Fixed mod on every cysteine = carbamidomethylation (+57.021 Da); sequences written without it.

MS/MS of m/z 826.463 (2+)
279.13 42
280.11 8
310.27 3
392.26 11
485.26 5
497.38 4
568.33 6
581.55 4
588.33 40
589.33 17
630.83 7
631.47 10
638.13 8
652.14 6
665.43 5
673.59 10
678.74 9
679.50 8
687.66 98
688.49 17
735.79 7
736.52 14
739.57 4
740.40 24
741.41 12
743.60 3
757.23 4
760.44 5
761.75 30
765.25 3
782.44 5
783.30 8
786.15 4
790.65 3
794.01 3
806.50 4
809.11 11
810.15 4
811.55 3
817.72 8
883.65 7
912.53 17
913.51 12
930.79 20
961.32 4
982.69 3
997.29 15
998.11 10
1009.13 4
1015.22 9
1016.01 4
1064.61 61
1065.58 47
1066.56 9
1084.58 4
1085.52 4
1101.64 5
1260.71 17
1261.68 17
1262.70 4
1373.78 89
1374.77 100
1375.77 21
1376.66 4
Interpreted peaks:
y2: 279.13
y3: 392.26
y5: 588.33
y8: 912.53
y10: 1084.58
b5: 497.38
b6: 568.33
b8: 740.40
b11: 1064.61
b13: 1260.71
b14: 1373.78
b14++: 687.66
b3-NH3: 310.27
y5 iso1: 589.33
b8 iso1: 741.41
y8 iso1: 913.51
b11 iso1: 1065.58
Candidate sequences:
- RVAVAAGDPNLPVLPY | 0.99
Elemental formula: C76H122N20O21; Share of listed intensity explained: 52%; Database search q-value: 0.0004; Protein match: Hyaluronidase-1 (HYAL1, Q12794); Precursor neutral mass: 1650.911 Da; Order not shown by the fragments: R1-A5, G7-D8, P9-L11, P12-V13, P15-Y16

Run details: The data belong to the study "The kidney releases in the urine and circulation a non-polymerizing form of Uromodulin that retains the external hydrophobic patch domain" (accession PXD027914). Sample: Homo sapiens. The sample: method: Orbitrap Fusion Lumos, chymotrypsin digest, CID. Digested with chymotrypsin. MS2 fragmentation method: CID. Fragment m/z values are accurate only to about 0.5.